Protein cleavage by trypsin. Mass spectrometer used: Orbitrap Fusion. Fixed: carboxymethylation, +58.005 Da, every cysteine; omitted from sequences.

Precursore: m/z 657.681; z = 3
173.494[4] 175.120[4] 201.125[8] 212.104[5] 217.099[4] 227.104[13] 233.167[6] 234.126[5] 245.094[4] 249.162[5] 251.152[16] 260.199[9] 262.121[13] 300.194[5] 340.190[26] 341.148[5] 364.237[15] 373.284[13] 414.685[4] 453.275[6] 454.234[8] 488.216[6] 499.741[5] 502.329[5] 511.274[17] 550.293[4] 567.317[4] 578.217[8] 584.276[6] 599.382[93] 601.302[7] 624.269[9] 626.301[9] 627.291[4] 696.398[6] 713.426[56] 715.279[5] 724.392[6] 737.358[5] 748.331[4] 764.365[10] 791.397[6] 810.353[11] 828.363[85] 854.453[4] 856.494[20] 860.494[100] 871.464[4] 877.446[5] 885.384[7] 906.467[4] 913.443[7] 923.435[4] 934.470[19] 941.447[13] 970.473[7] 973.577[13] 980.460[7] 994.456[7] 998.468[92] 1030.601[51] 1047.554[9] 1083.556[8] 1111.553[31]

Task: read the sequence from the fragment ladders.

At charge 3+, a precursor m/z of 657.681 gives a neutral mass of 1970.021 Da.

y fragments, read from the C-terminus, starting with one water and one proton (19.018):
y2 260.199: +241.181 = tentatively K + L/I, order unknown
y3 373.284: +113.085 = L/I
y4 502.329: +129.045 = E
y5 599.382: +97.053 = P
y6 713.426: +114.044 = N
y7 860.494: +147.068 = F
y8 973.577: +113.083 = L/I
y9 1030.601: +57.024 = G
Gap between the last y ion and the whole peptide (MH+): 940.43 = a gap, left open

b ions, from the N-terminus, starting at a proton (1.007):
b2 251.152: +250.145 = tentatively H + L/I, order unknown
b3 364.237: +113.085 = L/I
b4 511.274: +147.037 = M(+15.99)
b5 626.301: +115.027 = maybe D
b7 828.363: +202.062 = tentatively A + M, or D + S, order unknown
b8 941.447: +113.084 = L/I
b9 998.468: +57.021 = G
b10 1111.553: +113.085 = L/I

That gives <250.145>LM(ox)<115.027><202.062>LGLFNPEL<241.181>; these steps do not settle the rest. Any L could be I.

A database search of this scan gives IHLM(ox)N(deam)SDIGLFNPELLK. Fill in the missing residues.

IH accounts for the 250.145 gap (calc. 250.143).
N(deam) accounts for the 115.027 gap (calc. 115.027).
SD accounts for the 202.062 gap (calc. 202.059).
LK accounts for the 241.181 gap (calc. 241.179).
The whole peptide comes to 1970.018 Da, against 1970.021 measured.

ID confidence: 99%
Ion assignments:
ion	m/z
y2	260.199
y3	373.284
y4	502.329
y5	599.382
y5 2+	300.194
y6	713.426
y7	860.494
y8	973.577
y9	1030.601
b2	251.152
b3	364.237
b4	511.274
b5	626.301
b7	828.363
b7 2+	414.685
b8	941.447
b9	998.468
b9 2+	499.741
b10	1111.553
y6-NH3	696.398
b7-CH4SO	764.365
b7-H2O	810.353
b8-CH4SO	877.446
b8-H2O	923.435
b9-CH4SO	934.470
b9-H2O	980.460
b10-CH4SO	1047.554
a9	970.473
a10	1083.556
int NP	212.104
int PE	227.104
int FN-CO	234.126
int FN	262.121
int PEL	340.190
int NPE	341.148
int PELL	453.275
int NPEL	454.234
int FNPE	488.216